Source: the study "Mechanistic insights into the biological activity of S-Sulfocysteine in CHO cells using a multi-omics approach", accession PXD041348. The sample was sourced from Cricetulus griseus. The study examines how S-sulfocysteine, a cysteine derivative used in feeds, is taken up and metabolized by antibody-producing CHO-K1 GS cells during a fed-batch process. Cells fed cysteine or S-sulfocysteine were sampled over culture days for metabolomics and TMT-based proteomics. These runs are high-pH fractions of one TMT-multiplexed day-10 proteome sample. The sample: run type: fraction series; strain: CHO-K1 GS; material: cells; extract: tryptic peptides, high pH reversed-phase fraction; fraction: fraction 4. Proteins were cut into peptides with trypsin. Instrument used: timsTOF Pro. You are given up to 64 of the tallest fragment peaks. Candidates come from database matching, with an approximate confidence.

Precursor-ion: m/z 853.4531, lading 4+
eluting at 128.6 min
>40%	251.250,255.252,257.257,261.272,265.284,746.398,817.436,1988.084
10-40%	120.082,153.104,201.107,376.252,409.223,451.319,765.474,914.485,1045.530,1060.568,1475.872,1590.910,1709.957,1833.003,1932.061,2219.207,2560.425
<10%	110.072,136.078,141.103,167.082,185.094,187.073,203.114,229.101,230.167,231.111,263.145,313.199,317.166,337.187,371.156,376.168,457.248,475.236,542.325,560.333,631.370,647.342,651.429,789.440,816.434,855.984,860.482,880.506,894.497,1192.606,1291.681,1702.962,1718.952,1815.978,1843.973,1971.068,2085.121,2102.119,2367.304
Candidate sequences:
#1 (+304.21)-APSADAPMFVMGVNQDK(+304.21)YDNSLK(+304.21), probability 99%
Modified residues: a TMTpro tag on the N-terminus, a TMTpro tag on K17 and a TMTpro tag on K23; Mass error: +0.0 ppm; Intensity explained: 40%
Annotated peaks:
m/z 451.319: y1
m/z 651.429: y3
m/z 765.474: y4
m/z 880.506: y5
m/z 1475.872: y7
m/z 1590.910: y8
m/z 1718.952: y9
m/z 1833.003: y10
m/z 1932.061: y11
m/z 1060.568: y13²⁺
m/z 2219.207: y14
m/z 789.440: y15³⁺
m/z 376.252: b1
m/z 560.333: b3
m/z 631.370: b4
m/z 746.398: b5
m/z 817.436: b6
m/z 914.485: b7
m/z 1045.530: b8
m/z 1192.606: b9
m/z 1291.681: b10
m/z 1815.978: y10-NH3
m/z 1971.068: y12-H2O
m/z 2102.119: y13-H2O
m/z 542.325: b3-H2O
m/z 371.156: internal PSAD
m/z 376.168: internal PMF
m/z 475.236: internal PMFV
m/z 120.082: F immonium
m/z 136.078: Y immonium